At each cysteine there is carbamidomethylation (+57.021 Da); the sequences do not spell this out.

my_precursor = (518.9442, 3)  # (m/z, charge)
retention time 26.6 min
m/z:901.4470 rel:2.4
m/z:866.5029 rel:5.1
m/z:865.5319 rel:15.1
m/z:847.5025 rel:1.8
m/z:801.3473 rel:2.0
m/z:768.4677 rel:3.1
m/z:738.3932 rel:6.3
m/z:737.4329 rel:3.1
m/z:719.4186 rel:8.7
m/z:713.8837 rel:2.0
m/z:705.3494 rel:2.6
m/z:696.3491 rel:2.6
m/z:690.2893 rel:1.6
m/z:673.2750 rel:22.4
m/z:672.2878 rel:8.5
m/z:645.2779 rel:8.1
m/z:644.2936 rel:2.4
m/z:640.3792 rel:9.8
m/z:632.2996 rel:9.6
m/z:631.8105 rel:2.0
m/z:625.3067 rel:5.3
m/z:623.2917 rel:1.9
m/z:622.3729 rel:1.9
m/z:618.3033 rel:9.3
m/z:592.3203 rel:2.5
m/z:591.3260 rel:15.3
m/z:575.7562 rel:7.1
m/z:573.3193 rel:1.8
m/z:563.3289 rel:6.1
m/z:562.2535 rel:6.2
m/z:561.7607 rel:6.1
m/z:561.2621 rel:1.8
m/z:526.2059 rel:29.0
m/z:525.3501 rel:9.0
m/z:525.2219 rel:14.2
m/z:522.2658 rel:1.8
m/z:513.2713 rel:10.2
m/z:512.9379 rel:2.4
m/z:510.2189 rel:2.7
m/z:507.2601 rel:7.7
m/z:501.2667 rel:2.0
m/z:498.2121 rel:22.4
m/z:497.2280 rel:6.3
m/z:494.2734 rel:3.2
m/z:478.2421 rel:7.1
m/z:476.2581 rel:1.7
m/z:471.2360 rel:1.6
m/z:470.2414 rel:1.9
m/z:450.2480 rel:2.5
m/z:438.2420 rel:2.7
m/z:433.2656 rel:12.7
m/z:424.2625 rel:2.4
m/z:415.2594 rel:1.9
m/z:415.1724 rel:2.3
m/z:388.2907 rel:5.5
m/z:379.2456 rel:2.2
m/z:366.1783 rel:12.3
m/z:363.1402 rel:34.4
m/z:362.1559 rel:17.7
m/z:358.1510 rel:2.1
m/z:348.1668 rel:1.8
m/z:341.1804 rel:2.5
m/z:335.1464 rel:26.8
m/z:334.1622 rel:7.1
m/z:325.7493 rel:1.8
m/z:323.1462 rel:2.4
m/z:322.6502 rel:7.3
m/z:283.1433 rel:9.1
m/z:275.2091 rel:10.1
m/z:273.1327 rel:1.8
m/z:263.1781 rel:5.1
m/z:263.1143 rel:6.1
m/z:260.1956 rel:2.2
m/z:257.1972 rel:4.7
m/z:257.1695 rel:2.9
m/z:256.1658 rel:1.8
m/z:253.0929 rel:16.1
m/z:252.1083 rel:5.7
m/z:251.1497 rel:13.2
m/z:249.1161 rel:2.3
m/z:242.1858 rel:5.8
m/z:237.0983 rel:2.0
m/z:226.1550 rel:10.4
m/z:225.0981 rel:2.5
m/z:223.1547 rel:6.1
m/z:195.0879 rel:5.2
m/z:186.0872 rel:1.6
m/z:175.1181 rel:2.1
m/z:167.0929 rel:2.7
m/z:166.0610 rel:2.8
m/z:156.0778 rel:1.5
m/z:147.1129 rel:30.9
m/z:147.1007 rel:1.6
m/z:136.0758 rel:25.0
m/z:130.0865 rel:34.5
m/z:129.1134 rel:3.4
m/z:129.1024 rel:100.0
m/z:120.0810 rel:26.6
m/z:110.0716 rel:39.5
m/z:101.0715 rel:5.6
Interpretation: QGGHYFPKDHLKK
ID confidence: near certain, 99%
Next best: none
Formula: C72H107N21O18
Calculated mass: 1553.8103 Da
Error: +0.3 ppm
Share of listed intensity explained: 76%
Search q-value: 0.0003
Observed mass: 1553.811 Da
Residues the ladder does not order: H4-F6
Fragment assignments:
y1+: 147.1129
y2+: 275.2091
y3+: 388.2907
y4+: 525.3501
y4++: 263.1781
y5+: 640.3792
y6+: 768.4677
y7+: 865.5319
y7++: 433.2656
y10+++: 438.2420
y12++: 713.8837
y12+++: 476.2581
b2+: 186.0872
b6+: 690.2893
y1-H2O+: 129.1024
y1-NH3+: 130.0865
y2-H2O+: 257.1972
y5-H2O+: 622.3729
y7-H2O+: 847.5025
y7-H2O++: 424.2625
b3-H2O+: 225.0981
b4-H2O+: 362.1559
b4-NH3+: 363.1402
b5-H2O+: 525.2219
b5-NH3+: 526.2059
b5-H2O++: 263.1143
b6-H2O+: 672.2878
b6-NH3+: 673.2750
b10-NH3++: 575.7562
b11-H2O++: 631.8105
b11-NH3++: 632.2996
b12-NH3++: 696.3491
a1+: 101.0715
precursor-H2O+++: 512.9379
precursor-NH3+++: 513.2713
int GH-CO: 167.0929
int GH: 195.0879
int HL-CO: 223.1547
int PK: 226.1550
int LK: 242.1858
int HL: 251.1497
int GGH: 252.1083
int DH: 253.0929
int PKD: 341.1804
int GHY: 358.1510
int DHL: 366.1783
int HLK: 379.2456
int GGHY: 415.1724
int PKDH: 478.2421
int KDHL: 494.2734
int PKDHL: 591.3260
int PKDHLK: 719.4186
H immonium: 110.0716
F immonium: 120.0810
Y immonium: 136.0758

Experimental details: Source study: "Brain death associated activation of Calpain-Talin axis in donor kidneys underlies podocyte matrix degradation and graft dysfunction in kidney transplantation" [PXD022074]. Species sampled: Homo sapiens. Sample conditions: run type: fraction series; material: kidney cortex biopsy, pooled; fraction: gel slice 14. The protease used was trypsin. Mass spectrometer: Q Exactive HF.